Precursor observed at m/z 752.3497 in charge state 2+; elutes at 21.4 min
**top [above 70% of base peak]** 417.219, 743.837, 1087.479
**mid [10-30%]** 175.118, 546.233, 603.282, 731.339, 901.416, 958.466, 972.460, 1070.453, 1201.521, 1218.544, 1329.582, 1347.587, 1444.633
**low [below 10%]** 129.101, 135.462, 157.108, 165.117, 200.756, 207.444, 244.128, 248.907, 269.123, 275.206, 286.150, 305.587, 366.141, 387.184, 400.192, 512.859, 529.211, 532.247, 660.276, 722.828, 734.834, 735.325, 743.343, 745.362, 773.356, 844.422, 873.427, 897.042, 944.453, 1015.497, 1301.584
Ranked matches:
#1 REMENLQADNQR [99%]
PTMs: none
Elemental formula: C58H98N22O23S
Matched intensity: 85%
Bonds covered: 10 of 11
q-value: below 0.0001
Neutral mass: 1502.685 Da
Residues the ladder does not order: M3-E4
Assignments:
  157.108 y1-H2O
  175.118 y1
  269.123 b2-NH3
  286.150 b2
  387.184 b6²⁺
  400.192 y3-NH3
  417.219 y3
  529.211 b4-NH3
  532.247 y4
  546.233 b4
  603.282 y5
  660.276 b5
  731.339 y6
  743.343 parent-H2O²⁺
  743.837 parent-NH3²⁺
  745.362 a6
  773.356 b6
  844.422 y7
  873.427 a7
  901.416 b7
  944.453 a8
  958.466 y8
  972.460 b8
  1070.453 b9-NH3
  1087.479 b9
  1201.521 b10
  1218.544 y10
  1301.584 a11
  1329.582 b11
  1347.587 y11

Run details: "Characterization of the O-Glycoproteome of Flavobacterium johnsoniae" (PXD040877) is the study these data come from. The specimen is from Flavobacterium johnsoniae UW101. Experimental condition: strain: UW101; extract: SDS-PAGE gel bands, trypsin digest. Protease: trypsin. Analysis was carried out on Orbitrap Fusion Lumos.